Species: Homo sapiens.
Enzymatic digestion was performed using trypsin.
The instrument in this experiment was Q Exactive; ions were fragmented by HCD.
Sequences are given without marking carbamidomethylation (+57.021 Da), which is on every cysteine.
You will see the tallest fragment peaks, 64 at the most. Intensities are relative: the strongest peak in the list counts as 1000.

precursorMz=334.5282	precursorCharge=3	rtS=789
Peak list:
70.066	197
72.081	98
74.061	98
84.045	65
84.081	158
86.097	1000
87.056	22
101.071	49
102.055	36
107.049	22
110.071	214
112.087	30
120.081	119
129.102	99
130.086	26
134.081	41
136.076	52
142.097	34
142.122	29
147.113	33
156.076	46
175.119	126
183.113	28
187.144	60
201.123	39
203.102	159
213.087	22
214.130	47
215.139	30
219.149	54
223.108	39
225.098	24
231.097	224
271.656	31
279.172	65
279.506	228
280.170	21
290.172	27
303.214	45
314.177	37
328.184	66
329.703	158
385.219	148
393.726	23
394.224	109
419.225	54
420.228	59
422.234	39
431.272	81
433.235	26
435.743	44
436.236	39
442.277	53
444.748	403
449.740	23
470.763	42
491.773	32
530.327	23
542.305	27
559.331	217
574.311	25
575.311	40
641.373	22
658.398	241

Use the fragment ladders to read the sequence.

Precursor neutral mass is 1000.563 Da (m/z 334.5282, charge state 3+).

y-ion ladder, read starting at the C-terminus, from H2O plus a proton (19.018):
y1 175.119: +156.101 = R
y2 303.214: +128.095 = K
y3 431.272: +128.058 = Q
y4 559.331: +128.059 = Q
y5 658.398: +99.067 = V
End of the y ladder to MH+: 343.17 = an unassigned stretch

Result: <343.17>VQQKR, incomplete where a mass is shown.

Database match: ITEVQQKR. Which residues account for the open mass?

The gap of 343.17 is ITE, calculated 343.174.
The whole peptide comes to 1000.567 Da, against 1000.563 measured.

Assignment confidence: 99%
Annotation:
72.081	immonium V
74.061	immonium T
84.045	immonium E-H2O
84.081	immonium K-NH3
86.097	immonium L/I
101.071	immonium Q
102.055	immonium E
112.087	immonium R-NH3
175.119	y1
187.144	a2
203.102	TE-CO internal
213.087	TE-H2O internal
215.139	b2
231.097	TE internal
271.656	y4-NH3++
280.170	y4++
303.214	y2
329.703	y5++
385.219	y6-H2O++
394.224	y6++
431.272	y3
435.743	y7-H2O++
436.236	y7-NH3++
444.748	y7++
542.305	y4-NH3
559.331	y4
641.373	y5-NH3
658.398	y5